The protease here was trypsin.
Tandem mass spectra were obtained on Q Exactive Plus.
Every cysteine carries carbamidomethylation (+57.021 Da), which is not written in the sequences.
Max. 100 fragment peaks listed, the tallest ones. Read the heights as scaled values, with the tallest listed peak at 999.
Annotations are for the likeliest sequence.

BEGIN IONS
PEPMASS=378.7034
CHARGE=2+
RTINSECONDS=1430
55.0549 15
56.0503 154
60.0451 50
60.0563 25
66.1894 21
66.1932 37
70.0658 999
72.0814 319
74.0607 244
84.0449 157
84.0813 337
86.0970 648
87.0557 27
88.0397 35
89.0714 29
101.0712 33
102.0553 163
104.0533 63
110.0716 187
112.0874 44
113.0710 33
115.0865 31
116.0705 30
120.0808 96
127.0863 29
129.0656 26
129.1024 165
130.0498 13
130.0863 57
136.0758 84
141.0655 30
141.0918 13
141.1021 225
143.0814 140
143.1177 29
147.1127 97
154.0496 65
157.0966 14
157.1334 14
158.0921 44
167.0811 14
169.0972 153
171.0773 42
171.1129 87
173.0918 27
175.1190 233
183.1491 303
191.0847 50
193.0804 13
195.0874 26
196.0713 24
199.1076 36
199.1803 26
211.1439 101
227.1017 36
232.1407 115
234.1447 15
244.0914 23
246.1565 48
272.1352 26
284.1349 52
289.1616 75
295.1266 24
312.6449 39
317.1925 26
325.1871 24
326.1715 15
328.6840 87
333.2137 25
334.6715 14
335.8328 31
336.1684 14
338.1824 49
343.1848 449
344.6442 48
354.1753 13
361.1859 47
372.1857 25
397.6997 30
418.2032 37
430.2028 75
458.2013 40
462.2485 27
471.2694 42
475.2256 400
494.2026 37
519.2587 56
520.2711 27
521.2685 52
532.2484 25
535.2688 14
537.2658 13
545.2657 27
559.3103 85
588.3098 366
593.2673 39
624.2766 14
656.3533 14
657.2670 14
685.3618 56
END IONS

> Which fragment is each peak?
y1 +R 175.1190; y2 +G 232.1407; y3 +E 361.1859; y4 +N 475.2256; y5 +L 588.3098; y6 +P 685.3618; y6++ 343.1848; b2 +AP 169.0972; y1-NH3 158.0921; y4-NH3 458.2013; y6-NH3++ 334.6715; a2 141.1021; internal-PL-CO 183.1491; internal-PL 211.1439; internal-NE 244.0914; internal-PLN 325.1871; Imm-P 70.0658; Imm-E-H2O 84.0449; Imm-L/I 86.0970; Imm-N 87.0557; Imm-E 102.0553; Imm-R-NH3 112.0874

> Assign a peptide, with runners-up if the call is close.
- APLNEGR: 0.98

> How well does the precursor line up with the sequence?
The expected m/z is 378.7036, making the error -0.5 ppm.

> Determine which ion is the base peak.
At m/z 70.0658: Imm-P, corresponding to the immonium ion of proline.

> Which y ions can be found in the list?
y1, y2, y3, y4, y5 and y6.